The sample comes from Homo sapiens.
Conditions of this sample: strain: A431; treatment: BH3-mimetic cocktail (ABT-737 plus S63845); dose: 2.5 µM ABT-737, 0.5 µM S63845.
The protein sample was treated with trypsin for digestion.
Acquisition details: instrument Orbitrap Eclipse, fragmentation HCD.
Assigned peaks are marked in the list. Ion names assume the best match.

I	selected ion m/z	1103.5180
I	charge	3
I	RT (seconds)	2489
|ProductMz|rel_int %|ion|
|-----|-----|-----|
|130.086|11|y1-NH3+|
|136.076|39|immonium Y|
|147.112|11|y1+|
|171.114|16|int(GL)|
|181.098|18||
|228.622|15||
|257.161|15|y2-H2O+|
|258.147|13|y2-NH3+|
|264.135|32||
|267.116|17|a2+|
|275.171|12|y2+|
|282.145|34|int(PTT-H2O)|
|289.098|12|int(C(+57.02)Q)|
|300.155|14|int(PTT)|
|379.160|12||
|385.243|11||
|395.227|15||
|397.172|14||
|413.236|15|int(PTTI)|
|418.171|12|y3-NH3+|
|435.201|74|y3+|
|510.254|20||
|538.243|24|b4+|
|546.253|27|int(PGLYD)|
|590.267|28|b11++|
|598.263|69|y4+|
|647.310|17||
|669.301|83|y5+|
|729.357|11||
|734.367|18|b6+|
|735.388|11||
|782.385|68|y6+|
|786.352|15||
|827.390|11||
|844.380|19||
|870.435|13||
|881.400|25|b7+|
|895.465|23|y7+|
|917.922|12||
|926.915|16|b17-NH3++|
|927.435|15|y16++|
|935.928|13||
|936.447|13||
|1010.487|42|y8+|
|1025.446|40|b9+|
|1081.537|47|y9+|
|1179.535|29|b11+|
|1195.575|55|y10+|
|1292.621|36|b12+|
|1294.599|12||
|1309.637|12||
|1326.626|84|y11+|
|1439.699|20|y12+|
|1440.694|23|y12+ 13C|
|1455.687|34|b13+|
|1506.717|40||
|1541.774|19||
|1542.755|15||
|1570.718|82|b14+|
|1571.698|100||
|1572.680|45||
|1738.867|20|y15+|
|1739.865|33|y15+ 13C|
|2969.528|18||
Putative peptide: YMSRPVM(+15.99)SGPGLYDPTTIMNADILAYC(+57.02)QK - almost certain, 99%
Chemical formula: C144H226N36O45S4
Matched intensity: 70%
Backbone bonds with an ion: 20 of 28
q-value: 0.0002
Protein's organism: Homo sapiens
Precursor neutral mass: 3307.532 Da
Residues whose order the peaks leave open: Y1-R4, P5-V6, S8-G9, P10-G11, P15-T17